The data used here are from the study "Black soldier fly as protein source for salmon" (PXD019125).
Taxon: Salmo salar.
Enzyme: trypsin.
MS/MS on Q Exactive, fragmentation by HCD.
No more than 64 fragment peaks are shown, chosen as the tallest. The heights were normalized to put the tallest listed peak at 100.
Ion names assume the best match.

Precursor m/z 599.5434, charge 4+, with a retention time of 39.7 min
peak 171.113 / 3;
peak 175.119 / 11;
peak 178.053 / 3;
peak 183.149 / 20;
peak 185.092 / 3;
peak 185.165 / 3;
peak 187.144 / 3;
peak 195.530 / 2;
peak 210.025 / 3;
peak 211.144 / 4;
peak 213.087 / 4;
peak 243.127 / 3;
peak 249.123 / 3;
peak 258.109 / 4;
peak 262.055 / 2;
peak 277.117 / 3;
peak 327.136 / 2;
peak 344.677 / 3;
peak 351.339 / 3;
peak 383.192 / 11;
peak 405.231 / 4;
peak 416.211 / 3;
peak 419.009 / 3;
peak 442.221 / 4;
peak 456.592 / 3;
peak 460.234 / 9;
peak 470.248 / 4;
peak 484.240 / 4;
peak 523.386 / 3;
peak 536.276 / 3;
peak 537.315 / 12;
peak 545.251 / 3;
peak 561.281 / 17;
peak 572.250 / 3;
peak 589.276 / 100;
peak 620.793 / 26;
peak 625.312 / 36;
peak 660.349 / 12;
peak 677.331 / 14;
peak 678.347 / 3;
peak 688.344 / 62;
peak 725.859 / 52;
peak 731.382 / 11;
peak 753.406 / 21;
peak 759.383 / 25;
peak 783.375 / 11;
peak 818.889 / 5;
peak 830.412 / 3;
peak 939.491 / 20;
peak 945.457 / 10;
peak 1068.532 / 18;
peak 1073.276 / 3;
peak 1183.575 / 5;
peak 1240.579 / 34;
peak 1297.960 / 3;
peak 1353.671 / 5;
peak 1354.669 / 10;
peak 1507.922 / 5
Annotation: 175.119 is y1 +R; 405.231 is y3 +MV; 625.312 is y5 +GY; 753.406 is y6 +K; 939.491 is y7 +W; 470.248 is y7^2+; 1068.532 is y8 +E; 1240.579 is y10 +GD; 620.793 is y10^2+; 1353.671 is y11 +L; 677.331 is y11^2+; 725.859 is y12^2+ +P; 484.240 is y12^3+; 783.375 is y13^2+ +D; 818.889 is y14^2+ +A; 460.234 is b4; 589.276 is b5 +E; 688.344 is b6 +V; 344.677 is b6^2+; 759.383 is b7 +A; 830.412 is b8 +A; 945.457 is b9 +D; 442.221 is b4-H2O; 572.250 is b5-NH3; 561.281 is a5; 660.349 is a6; 731.382 is a7; 171.113 is int. VA; 183.149 is int. PL-CO; 185.092 is int. DP-CO; 211.144 is int. PL; 213.087 is int. DP; 258.109 is int. AAD; 383.192 is int. DPLG
Interpretation: RMATEVAADPLGDEWKGYMVR (99%)
Modifications: none; Molecular formula: C104H163N29O32S2; Bond coverage: 14 of 20; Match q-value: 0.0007; Measured neutral mass: 2394.144 Da; Stretches of unproven order: R1-T4, G12-D13, G17-Y18, M19-V20